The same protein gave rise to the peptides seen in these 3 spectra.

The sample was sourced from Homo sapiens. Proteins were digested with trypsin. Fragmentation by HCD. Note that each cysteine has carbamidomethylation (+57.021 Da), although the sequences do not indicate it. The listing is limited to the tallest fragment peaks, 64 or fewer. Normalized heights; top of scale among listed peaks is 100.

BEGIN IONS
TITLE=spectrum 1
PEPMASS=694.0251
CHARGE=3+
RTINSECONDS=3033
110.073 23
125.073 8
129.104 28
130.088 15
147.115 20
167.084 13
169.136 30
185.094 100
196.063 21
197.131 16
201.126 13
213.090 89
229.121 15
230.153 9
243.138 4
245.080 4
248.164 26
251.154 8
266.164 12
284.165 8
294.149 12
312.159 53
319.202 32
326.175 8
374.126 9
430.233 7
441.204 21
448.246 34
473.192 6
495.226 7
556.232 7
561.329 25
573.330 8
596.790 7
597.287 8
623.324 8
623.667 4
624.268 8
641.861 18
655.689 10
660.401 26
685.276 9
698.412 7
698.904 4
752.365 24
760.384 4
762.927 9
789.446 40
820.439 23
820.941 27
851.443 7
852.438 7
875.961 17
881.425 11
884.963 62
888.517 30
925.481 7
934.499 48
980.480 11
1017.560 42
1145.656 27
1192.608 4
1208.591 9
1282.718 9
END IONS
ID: DPVEDELHKEVEVIEATK
Probability: 0.99
Explained peaks: 110.073 imm H, 129.104 y1-H2O, 130.088 y1-NH3, 147.115 y1, 169.136 PV-CO internal, 185.094 a2, 197.131 PV internal, 201.126 VE-CO internal, 213.090 b2, 229.121 VE internal, 230.153 y2-H2O, 243.138 EL internal, 245.080 ED internal, 248.164 y2, 251.154 LH internal, 266.164 HK internal, 284.165 a3, 294.149 b3-H2O, 312.159 b3, 319.202 y3, 326.175 PVE internal, 374.126 EDE internal, 430.233 y4-H2O, 441.204 b4, 448.246 y4, 473.192 VEDE internal, 495.226 DELH internal, 556.232 b5, 561.329 y5, 573.330 y10++, 596.790 b10++, 597.287 b10++ isotope, 641.861 y11++, 655.689 y17+++, 660.401 y6, 685.276 b6, 760.384 b13++, 762.927 y13++, 789.446 y7, 820.439 y14++, 820.941 y14++ isotope, 875.961 y15-H2O++, 884.963 y15++, 888.517 y8, 934.499 y16++, 1017.560 y9, 1145.656 y10, 1282.718 y11

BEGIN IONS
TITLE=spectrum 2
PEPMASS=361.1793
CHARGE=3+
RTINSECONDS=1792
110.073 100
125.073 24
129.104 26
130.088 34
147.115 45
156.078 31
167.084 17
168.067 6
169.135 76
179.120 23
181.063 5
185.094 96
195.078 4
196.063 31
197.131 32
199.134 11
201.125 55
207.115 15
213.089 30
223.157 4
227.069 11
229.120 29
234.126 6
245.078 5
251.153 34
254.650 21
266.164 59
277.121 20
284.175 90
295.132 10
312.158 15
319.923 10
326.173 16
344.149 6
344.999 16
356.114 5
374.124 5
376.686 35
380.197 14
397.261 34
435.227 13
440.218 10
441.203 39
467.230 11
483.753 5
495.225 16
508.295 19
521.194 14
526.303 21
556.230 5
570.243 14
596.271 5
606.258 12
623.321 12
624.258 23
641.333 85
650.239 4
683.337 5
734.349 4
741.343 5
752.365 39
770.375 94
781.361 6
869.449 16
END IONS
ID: DPVEDELHK
Probability: 0.99
Explained peaks: 110.073 imm H, 129.104 y1-H2O, 130.088 y1-NH3, 147.115 y1, 169.135 PV-CO internal, 185.094 a2, 195.078 b2-H2O, 197.131 PV internal, 199.134 y3++, 201.125 VE-CO internal, 213.089 b2, 223.157 LH-CO internal, 227.069 ED-H2O internal, 229.120 VE internal, 245.078 ED internal, 251.153 LH internal, 254.650 y4-H2O++, 266.164 y2-H2O, 284.175 y2, 312.158 b3, 326.173 PVE internal, 344.149 VED internal, 356.114 EDE-H2O internal, 374.124 EDE internal, 376.686 y6-H2O++, 380.197 ELH internal, 397.261 y3, 435.227 y7++, 441.203 b4, 483.753 y8++, 495.225 DELH internal, 508.295 y4-H2O, 526.303 y4, 556.230 b5, 570.243 PVEDE internal, 623.321 y5-H2O, 641.333 y5, 752.365 y6-H2O, 770.375 y6, 869.449 y7

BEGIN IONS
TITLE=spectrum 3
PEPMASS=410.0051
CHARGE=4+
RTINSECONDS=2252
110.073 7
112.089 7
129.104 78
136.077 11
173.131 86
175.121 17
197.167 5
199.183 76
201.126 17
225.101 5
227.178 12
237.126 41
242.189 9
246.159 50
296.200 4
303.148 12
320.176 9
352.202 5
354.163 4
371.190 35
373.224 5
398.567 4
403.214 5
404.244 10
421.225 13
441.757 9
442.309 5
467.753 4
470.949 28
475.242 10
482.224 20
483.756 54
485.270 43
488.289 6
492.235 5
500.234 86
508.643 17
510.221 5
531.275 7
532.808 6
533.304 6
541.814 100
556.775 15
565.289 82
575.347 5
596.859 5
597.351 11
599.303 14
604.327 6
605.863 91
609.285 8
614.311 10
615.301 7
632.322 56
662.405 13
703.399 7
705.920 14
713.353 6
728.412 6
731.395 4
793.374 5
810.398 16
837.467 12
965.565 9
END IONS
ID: LLSLKLSHTRLEAR
Probability: 0.99
Explained peaks: 110.073 imm H, 112.089 imm R-NH3, 175.121 y1, 199.183 a2, 227.178 b2, 246.159 y2, 296.200 b3-H2O, 373.224 y6++, 404.244 y10+++, 441.757 y7++, 442.309 LSLK internal, 470.949 y12+++, 485.270 y8++, 488.289 y4, 508.643 y13+++, 532.808 y9-H2O++, 533.304 y9-NH3++, 541.814 y9++, 596.859 y10-H2O++, 597.351 y10-NH3++, 605.863 y10++, 662.405 y11++, 705.920 y12++, 728.412 y6-NH3

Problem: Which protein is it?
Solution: Tektin-2 (TEKT2, Q9UIF3).

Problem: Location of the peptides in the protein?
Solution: DPVEDELHK (131-139), DPVEDELHKEVEVIEATK (131-148), LLSLKLSHTRLEAR (308-321).

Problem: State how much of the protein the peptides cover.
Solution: Coverage: 32 of 430 residues, 7%.